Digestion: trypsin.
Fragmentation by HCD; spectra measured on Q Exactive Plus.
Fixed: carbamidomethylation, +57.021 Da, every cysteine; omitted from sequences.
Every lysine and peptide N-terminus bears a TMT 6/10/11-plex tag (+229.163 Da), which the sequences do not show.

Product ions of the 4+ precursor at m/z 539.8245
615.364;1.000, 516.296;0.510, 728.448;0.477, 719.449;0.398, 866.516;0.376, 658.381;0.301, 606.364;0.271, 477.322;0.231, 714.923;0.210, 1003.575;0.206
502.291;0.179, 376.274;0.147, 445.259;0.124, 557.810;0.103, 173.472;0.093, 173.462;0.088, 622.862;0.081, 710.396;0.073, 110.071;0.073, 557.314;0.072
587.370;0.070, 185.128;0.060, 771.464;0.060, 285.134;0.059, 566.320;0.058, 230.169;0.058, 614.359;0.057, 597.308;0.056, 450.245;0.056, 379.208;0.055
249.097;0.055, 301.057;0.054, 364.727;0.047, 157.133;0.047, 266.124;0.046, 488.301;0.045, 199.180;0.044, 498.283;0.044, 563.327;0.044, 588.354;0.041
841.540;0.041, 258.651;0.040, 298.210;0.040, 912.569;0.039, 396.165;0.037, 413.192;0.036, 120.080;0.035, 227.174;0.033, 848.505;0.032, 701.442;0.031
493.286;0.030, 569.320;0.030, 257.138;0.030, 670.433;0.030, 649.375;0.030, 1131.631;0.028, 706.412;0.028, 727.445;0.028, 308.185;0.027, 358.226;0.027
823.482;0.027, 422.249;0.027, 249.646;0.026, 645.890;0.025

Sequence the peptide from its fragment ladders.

The precursor ion at m/z 539.8245 carries charge 4+, so its neutral mass is 2155.269 Da.

y ladder as read from the C-terminus, with water plus a proton (19.018) as the base:
y1 376.274: +357.256 = K(+229.16)
y2 477.322: +101.048 = T
y3 606.364: +129.042 = E
y4 719.449: +113.085 = L/I
y5 866.516: +147.067 = F
y6 1003.575: +137.059 = H
y7 1131.631: +128.056 = Q
Gap between the last y ion and the whole peptide (MH+): 1024.65 = a gap of unknown composition

b ladder (N-terminus first), start = proton (1.007):
b1 358.226: +357.219 = Q with the terminal +229.16
b2 445.259: +87.033 = S
b3 516.296: +71.037 = A
b4 615.364: +99.068 = V
b5 728.448: +113.084 = L/I
b6 841.540: +113.092 = L/I
b7 912.569: +71.029 = A

From b 912.569, y 1131.631 and the neutral mass: 113.08 = L/I

The peptide that matches is QSAVILAIQHFLETK, with a calculated mass of 2155.277 Da. The ladders do not distinguish L from I.

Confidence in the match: secure
Fragment matches: y(1)+ at 376.274; y(2)+ at 477.322; y(3)+ at 606.364; y(4)+ at 719.449; y(5)+ at 866.516; y(6)+ at 1003.575; y(6)++ at 502.291; y(7)+ at 1131.631; y(7)++ at 566.320; y(8)++ at 622.862; y(9)++ at 658.381; y(10)++ at 714.923; y(11)++ at 771.464; b(1)+ at 358.226; b(2)+ at 445.259; b(3)+ at 516.296; b(4)+ at 615.364; b(5)+ at 728.448; b(6)+ at 841.540; b(7)+ at 912.569; b(10)++ at 645.890; y(3)-H2O+ at 588.354; y(4)-H2O+ at 701.442; y(5)-H2O+ at 848.505; y(6)-H2O++ at 493.286; y(7)-H2O++ at 557.314; y(7)-NH3++ at 557.810; y(9)-H2O++ at 649.375; y(10)-NH3++ at 706.412; b(3)-H2O+ at 498.283; a(3)+ at 488.301; a(4)+ at 587.370; int(LA-CO) at 157.133; int(LA) at 185.128; int(IL-CO) at 199.180; int(IL) at 227.174; int(HF-CO) at 257.138; int(QH) at 266.124; int(HF) at 285.134; int(ILA) at 298.210; int(IQH) at 379.208; int(QHF) at 413.192; int(AIQH) at 450.245; Imm-H at 110.071; Imm-F at 120.080; cleaved tag at 230.169